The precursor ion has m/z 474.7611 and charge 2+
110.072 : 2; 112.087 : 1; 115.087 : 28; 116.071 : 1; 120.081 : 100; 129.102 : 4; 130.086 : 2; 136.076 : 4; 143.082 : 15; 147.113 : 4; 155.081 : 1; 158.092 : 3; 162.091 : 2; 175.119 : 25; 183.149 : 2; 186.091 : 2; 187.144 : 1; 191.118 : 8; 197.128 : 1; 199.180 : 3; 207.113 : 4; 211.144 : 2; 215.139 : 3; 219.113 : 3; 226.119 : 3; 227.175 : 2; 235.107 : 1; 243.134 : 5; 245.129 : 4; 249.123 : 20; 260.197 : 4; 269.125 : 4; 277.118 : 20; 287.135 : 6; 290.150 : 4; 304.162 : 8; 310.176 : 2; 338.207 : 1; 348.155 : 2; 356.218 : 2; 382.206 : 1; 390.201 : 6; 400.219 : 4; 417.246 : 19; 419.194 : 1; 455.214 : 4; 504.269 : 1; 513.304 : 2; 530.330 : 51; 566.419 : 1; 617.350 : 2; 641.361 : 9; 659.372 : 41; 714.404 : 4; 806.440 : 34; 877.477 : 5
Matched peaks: 175.119: y1 | 304.162: y2 | 417.246: y3 | 530.330: y4 | 659.372: y5 | 806.440: y6 | 877.477: y7 | 143.082: b2 | 290.150: b3 | 419.194: b4 | 158.092: y1-NH3 | 287.135: y2-NH3 | 400.219: y3-NH3 | 513.304: y4-NH3 | 641.361: y5-H2O | 115.087: a2 | 191.118: internal AF-CO | 199.180: internal LL-CO | 215.139: internal EL-CO | 219.113: internal AF | 227.175: internal LL | 243.134: internal EL | 249.123: internal FE-CO | 277.118: internal FE | 338.207: internal ELL-H2O | 348.155: internal AFE | 356.218: internal ELL | 390.201: internal FEL | 112.087: R-NH3 immonium | 120.081: F immonium
Rank 1: AAFELLER, 0.99
Formula: C43H69N11O13
Theoretical neutral mass: 947.5076 Da
Error: +0.0 ppm
Backbone bonds with an ion: 7 of 7
Neutral mass: 947.508 Da
Order not fixed by the main ion series: none

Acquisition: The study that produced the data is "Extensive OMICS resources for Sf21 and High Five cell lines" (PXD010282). Species in the dataset: Spodoptera frugiperda and Trichoplusia ni. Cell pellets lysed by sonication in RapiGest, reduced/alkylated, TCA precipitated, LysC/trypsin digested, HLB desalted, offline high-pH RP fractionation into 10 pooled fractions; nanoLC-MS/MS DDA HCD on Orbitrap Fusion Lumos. The sample: strain: Sf21; material: cells; extract: tryptic peptides, high pH reversed-phase prefractionated; method: MaxQuant Andromeda peak list, HCD FTMS. enzyme=trypsin. Peaks come from MaxQuant's processed lists, in which most multiply charged fragments are given as 1+.